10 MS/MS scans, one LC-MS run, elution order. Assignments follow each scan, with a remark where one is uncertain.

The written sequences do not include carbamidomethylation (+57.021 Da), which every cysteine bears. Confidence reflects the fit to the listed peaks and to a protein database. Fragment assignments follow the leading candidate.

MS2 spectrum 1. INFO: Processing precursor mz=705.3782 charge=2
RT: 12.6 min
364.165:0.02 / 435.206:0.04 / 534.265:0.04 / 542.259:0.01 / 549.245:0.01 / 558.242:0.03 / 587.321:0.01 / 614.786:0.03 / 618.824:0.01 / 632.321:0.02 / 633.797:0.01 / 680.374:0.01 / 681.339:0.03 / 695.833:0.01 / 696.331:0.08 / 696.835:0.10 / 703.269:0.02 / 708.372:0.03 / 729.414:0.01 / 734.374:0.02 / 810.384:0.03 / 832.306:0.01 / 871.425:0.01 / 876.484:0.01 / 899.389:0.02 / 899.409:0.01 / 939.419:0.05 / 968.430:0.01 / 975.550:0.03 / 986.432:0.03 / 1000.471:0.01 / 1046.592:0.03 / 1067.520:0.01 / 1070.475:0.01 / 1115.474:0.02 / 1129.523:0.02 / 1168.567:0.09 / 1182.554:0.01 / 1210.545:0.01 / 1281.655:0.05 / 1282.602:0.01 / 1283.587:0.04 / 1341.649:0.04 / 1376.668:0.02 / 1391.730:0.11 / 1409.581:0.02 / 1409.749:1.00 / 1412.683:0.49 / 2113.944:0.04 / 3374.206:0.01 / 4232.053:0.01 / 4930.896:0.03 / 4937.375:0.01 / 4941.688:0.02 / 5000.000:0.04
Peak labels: 364.165 (y3 +GCK); 435.206 (y4 +A); 534.265 (y5 +V); 681.339 (y6 +F); 810.384 (y7 +E); 939.419 (y8 +E); 1067.520 (y9 +K); 1168.567 (y10 +T); 1281.655 (y11 +L); 729.414 (b6); 876.484 (b7 +F); 975.550 (b8 +V); 1046.592 (b9 +A); 632.321 (b11 2+ +GC); 1409.749 (p)
Candidates, best first:
- KLTKEEFVAGCK (prob. 99%)
Backbone bonds with an ion: 10 of 11 | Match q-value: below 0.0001

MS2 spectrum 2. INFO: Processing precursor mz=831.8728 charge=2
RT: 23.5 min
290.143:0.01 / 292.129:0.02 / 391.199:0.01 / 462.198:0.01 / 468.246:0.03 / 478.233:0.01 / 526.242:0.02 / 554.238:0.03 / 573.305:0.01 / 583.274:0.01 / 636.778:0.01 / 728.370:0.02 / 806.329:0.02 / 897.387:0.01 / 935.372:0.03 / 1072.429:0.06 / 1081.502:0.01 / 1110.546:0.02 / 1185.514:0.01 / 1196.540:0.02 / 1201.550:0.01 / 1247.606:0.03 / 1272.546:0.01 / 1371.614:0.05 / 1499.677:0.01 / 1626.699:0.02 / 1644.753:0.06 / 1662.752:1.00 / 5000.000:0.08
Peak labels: 290.143 (y2 +DR); 462.198 (y4 +GD); 806.329 (y7 +TQD); 935.372 (y8 +E); 1072.429 (y9 +H); 1185.514 (y10 +I); 1272.546 (y11 +S); 636.778 (y11 2+); 1371.614 (y12 +V); 1499.677 (y13 +Q); 292.129 (b2 +YQ); 391.199 (b3 +V); 478.233 (b4 +S); 728.370 (b6 +IH); 1201.550 (b10); 573.305 (b5-H2O)
Candidates, best first:
- YQVSIHETQDGDDR (prob. 99%)
Backbone bonds with an ion: 9 of 13 | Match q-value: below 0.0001

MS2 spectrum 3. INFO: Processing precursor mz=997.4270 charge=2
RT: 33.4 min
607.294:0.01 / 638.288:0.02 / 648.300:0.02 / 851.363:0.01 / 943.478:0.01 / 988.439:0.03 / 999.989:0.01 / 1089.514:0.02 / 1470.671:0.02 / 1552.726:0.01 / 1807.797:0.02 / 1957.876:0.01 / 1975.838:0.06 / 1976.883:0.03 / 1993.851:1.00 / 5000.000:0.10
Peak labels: 607.294 (y5); 851.363 (y7 +DE); 638.288 (b7); 988.439 (p-H2O 2+); 1993.851 (p)
Candidates, best first:
- GAGHSLDMDMKDEGFNNR (prob. 60%)
- another sequence or form (prob. 40%)

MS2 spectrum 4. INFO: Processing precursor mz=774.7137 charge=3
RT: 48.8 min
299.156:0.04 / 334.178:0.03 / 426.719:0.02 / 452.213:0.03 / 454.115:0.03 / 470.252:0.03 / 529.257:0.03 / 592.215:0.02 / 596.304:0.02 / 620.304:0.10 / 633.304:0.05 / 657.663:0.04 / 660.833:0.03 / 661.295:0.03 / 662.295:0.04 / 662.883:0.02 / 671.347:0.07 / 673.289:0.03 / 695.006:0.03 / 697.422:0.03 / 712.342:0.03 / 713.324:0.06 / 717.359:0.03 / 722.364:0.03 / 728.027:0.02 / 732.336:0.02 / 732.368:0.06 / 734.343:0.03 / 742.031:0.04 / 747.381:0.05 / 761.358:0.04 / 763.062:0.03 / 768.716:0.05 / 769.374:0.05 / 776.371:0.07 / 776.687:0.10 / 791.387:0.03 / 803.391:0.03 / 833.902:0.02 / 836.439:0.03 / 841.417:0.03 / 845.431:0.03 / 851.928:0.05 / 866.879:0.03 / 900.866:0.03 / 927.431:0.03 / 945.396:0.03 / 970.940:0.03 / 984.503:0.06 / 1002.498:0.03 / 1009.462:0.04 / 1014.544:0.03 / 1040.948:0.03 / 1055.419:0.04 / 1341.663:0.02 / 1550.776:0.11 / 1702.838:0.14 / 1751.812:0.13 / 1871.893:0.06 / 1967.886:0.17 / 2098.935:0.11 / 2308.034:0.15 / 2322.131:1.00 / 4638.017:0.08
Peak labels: 633.304 (y5); 1002.498 (y8 +QQI); 1341.663 (y11 +PLE); 671.347 (y11 2+); 803.391 (y13 2+ +YT); 1702.838 (y14 +P); 851.928 (y14 2+); 984.503 (y17 2+ +PPA); 695.006 (y18 3+ +D); 452.213 (b4); 620.304 (b6 +PA); 717.359 (b7 +P); 596.304 (b11 2+); 660.833 (b12 2+ +E); 845.431 (b15 2+ +QQI); 836.439 (b15-H2O 2+); 768.716 (p-H2O 3+); 2322.131 (p)
Candidates, best first:
- (-17.03)-QKDPPAPYTPLEQQIYDHAK (prob. 90%)
Backbone bonds with an ion: 9 of 19 | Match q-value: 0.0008

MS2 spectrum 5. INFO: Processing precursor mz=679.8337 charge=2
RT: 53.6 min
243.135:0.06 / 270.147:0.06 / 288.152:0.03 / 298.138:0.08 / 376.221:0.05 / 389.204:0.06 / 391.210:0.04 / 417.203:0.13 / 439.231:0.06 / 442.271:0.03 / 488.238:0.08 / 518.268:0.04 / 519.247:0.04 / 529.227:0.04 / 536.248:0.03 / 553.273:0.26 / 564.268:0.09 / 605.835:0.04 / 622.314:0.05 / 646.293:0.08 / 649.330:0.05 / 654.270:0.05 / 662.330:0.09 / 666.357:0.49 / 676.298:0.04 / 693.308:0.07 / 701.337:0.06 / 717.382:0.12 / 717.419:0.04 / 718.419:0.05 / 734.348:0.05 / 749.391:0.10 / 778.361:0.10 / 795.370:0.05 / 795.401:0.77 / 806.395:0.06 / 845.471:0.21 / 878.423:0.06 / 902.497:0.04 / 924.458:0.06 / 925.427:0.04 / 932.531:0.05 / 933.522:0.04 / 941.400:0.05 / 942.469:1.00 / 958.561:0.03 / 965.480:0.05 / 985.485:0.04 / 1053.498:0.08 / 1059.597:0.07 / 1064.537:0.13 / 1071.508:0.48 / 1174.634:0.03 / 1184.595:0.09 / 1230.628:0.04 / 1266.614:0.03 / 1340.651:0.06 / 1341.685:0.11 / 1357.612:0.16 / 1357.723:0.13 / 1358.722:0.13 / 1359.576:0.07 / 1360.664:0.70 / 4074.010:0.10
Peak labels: 439.231 (y3 +TYR); 553.273 (y4 +N); 666.357 (y5 +I); 795.401 (y6 +E); 942.469 (y7 +F); 1071.508 (y8 +E); 1184.595 (y9 +L); 288.152 (b3 +SSL); 417.203 (b4 +E); 564.268 (b5 +F); 693.308 (b6 +E); 806.395 (b7 +I); 649.330 (y5-NH3); 389.204 (y6-H2O 2+); 924.458 (y7-H2O); 1053.498 (y8-H2O); 270.147 (b3-H2O); 243.135 (int. LE); 519.247 (int. LEFE)
Candidates, best first:
- SSLEFEINTYR (prob. 99%)
Backbone bonds with an ion: 7 of 10 | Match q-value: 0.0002

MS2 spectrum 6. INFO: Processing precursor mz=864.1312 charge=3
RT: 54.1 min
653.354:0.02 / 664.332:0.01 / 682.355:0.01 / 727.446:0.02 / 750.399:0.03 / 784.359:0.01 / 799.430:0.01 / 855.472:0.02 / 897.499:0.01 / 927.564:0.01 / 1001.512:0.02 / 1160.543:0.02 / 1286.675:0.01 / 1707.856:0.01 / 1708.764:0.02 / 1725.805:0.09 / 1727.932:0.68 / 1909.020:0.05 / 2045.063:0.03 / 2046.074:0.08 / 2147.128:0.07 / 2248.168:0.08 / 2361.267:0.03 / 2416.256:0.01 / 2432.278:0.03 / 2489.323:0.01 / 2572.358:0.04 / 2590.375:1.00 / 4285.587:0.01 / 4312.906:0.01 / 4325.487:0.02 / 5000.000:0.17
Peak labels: 897.499 (y16 2+); 1909.020 (y17 +D); 2046.074 (y18 +H); 2147.128 (y19 +T); 2248.168 (y20 +T); 2361.267 (y21 +I); 2432.278 (y22 +A); 2489.323 (y23 +G); 682.355 (b7); 2416.256 (b23); 664.332 (b7-H2O); 2590.375 (p)
Candidates, best first:
- TGAITTHDTYSYSTIGIAPLRPVR (prob. 90%)
Backbone bonds with an ion: 9 of 23 | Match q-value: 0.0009

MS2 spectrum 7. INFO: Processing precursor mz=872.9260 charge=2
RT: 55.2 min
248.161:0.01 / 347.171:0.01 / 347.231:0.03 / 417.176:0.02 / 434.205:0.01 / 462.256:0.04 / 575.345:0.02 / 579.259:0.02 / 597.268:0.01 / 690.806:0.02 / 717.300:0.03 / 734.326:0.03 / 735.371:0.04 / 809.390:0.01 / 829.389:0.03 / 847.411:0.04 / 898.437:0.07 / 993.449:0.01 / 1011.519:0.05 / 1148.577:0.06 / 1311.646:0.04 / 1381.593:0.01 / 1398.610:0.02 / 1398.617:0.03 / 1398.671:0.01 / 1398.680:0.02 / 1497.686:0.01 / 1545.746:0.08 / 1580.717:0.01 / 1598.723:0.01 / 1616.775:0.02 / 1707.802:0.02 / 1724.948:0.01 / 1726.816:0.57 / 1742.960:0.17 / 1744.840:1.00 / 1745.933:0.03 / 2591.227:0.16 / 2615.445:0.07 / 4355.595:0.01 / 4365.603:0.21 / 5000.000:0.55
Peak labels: 248.161 (y2 +TK); 347.231 (y3 +V); 462.256 (y4 +D); 575.345 (y5 +I); 735.371 (y6 +C); 898.437 (y7 +Y); 1011.519 (y8 +I); 1148.577 (y9 +H); 1311.646 (y10 +Y); 1398.671 (y11 +S); 1545.746 (y12 +F); 1616.775 (y13 +A); 347.171 (b3 +QAF); 434.205 (b4 +S); 597.268 (b5 +Y); 734.326 (b6 +H); 847.411 (b7 +I); 1398.617 (b11); 1497.686 (b12 +V); 1598.723 (b13 +T); 417.176 (b4-NH3); 579.259 (b5-H2O); 717.300 (b6-NH3); 993.449 (b8-NH3); 1381.593 (b11-NH3); 690.806 (b11-H2O 2+); 1580.717 (b13-H2O); 1744.840 (p)
Candidates, best first:
- QAFSYHIYCIDVTK (prob. 99%)
Backbone bonds with an ion: 13 of 13 | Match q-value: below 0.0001

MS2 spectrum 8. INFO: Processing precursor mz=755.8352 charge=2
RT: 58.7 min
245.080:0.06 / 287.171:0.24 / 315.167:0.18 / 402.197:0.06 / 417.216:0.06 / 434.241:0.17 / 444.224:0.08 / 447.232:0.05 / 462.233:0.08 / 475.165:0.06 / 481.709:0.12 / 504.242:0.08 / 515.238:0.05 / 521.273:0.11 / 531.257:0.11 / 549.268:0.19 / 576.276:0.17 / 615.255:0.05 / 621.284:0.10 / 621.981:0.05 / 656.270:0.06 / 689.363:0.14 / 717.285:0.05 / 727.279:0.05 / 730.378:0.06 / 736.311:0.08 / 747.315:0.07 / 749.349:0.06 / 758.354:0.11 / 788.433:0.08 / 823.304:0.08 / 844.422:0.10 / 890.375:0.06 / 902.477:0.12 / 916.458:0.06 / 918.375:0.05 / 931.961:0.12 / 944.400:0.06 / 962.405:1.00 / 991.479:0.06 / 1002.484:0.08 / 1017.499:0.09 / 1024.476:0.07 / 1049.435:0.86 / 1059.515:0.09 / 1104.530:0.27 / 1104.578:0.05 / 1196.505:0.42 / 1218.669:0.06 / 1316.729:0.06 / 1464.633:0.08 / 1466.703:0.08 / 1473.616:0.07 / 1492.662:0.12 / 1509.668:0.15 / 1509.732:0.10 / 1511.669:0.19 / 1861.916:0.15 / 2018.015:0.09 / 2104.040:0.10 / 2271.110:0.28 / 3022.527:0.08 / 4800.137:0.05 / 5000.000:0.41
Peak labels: 621.284 (y4); 736.311 (y5 +D); 962.405 (y7 +PE); 481.709 (y7 2+); 1049.435 (y8 +S); 1196.505 (y9 +F); 315.167 (b4); 462.233 (b5 +F); 549.268 (b6 +S); 944.400 (y7-H2O); 444.224 (b5-H2O); 531.257 (b6-H2O); 287.171 (a4); 434.241 (a5); 521.273 (a6); 747.315 (p-NH3 2+); 656.270 (int. PEDWQ)
Candidates, best first:
- SGGLFSPEDWQCK (prob. 90%)
Backbone bonds with an ion: 5 of 12 | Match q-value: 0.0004
Likely also present: DEYSDNVLEWNK/2 at m/z 756.34, with 245.080 (b2); 576.276 (y4); 689.363 (y5); 788.433 (y6); 902.477 (y7); 1017.499 (y8); 1104.530 (y9)

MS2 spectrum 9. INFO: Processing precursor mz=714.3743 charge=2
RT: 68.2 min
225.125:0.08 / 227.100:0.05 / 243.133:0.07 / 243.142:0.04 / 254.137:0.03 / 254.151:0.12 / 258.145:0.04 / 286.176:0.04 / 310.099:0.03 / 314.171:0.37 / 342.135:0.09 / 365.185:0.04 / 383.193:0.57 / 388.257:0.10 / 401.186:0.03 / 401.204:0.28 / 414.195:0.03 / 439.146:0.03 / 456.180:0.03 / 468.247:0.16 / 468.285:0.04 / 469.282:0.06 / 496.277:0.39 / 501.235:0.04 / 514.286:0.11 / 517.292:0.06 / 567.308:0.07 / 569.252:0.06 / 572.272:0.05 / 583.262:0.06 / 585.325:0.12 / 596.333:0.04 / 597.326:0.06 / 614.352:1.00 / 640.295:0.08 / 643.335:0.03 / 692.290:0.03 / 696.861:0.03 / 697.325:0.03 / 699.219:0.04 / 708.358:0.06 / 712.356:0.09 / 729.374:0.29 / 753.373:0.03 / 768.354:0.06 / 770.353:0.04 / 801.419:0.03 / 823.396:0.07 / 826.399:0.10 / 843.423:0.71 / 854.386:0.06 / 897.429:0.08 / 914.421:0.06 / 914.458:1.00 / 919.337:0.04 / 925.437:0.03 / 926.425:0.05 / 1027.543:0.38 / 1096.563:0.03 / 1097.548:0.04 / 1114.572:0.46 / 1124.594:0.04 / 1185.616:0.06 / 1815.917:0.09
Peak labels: 388.257 (y3 +LQK); 517.292 (y4 +E); 614.352 (y5 +P); 729.374 (y6 +D); 843.423 (y7 +N); 914.458 (y8 +A); 1027.543 (y9 +L); 1114.572 (y10 +S); 1185.616 (y11 +A); 243.133 (b2 +(+42.01)-SL); 314.171 (b3 +A); 401.204 (b4 +S); 514.286 (b5 +L); 585.325 (b6 +A); 258.145 (y2-NH3); 596.333 (y5-H2O); 597.326 (y5-NH3); 712.356 (y6-NH3); 826.399 (y7-NH3); 897.429 (y8-NH3); 1096.563 (y10-H2O); 1097.548 (y10-NH3); 225.125 (b2-H2O); 383.193 (b4-H2O); 496.277 (b5-H2O); 567.308 (b6-H2O); 286.176 (a3); 468.247 (int. PELQ)
Candidates, best first:
- (+42.01)-SLASLANDPELQK (prob. 99%)
Backbone bonds with an ion: 9 of 12 | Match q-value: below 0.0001

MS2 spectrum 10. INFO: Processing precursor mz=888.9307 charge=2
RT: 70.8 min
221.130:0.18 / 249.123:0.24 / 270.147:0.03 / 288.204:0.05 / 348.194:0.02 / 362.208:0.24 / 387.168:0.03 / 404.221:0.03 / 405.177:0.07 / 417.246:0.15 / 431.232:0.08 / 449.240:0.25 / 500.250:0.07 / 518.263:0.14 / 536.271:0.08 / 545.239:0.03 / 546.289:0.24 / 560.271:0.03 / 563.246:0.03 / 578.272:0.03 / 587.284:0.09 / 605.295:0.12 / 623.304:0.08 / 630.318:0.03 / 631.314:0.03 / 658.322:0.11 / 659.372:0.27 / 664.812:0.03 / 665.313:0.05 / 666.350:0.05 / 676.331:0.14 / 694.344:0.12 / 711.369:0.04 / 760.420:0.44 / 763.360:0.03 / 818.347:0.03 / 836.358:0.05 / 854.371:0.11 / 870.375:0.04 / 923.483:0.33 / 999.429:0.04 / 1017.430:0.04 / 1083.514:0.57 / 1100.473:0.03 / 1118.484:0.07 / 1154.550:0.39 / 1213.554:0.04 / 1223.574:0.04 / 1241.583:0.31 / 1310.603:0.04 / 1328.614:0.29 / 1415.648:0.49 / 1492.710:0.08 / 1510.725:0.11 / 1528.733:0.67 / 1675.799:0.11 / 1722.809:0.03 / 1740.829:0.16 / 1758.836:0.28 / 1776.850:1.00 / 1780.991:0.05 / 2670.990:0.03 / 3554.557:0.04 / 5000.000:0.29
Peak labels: 288.204 (y2 +LR); 417.246 (y3 +E); 546.289 (y4 +E); 659.372 (y5 +L); 760.420 (y6 +T); 923.483 (y7 +Y); 1083.514 (y8 +C); 1154.550 (y9 +A); 1241.583 (y10 +S); 1328.614 (y11 +S); 664.812 (y11 2+); 1415.648 (y12 +S); 1528.733 (y13 +L); 1675.799 (y14 +F); 249.123 (b2 +TF); 362.208 (b3 +L); 449.240 (b4 +S); 536.271 (b5 +S); 623.304 (b6 +S); 694.344 (b7 +A); 854.371 (b8 +C); 1017.430 (b9 +Y); 1118.484 (b10 +T); 1223.574 (y10-H2O); 1310.603 (y11-H2O); 1510.725 (y13-H2O); 431.232 (b4-H2O); 518.263 (b5-H2O); 605.295 (b6-H2O); 676.331 (b7-H2O); 836.358 (b8-H2O); 999.429 (b9-H2O); 1100.473 (b10-H2O); 1213.554 (b11-H2O); 221.130 (a2); 666.350 (a7); 1776.850 (p); 348.194 (int. FLS); 665.313 (y11 2+ isotope)
Candidates, best first:
- TFLSSSACYTLEELR (prob. 50%)
- TFLSSSACYTLEEIR (prob. 50%)
The I/L forms fit the peaks equally well.

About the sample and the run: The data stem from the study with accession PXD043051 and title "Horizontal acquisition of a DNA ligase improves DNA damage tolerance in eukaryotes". This one is from Adineta vaga. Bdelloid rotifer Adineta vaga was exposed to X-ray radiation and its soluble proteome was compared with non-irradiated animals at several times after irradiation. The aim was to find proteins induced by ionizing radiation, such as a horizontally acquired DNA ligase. Recorded for this sample: material: whole animal soluble protein extract. The protease used was trypsin. The experiment used timsTOF Pro as its mass spectrometer.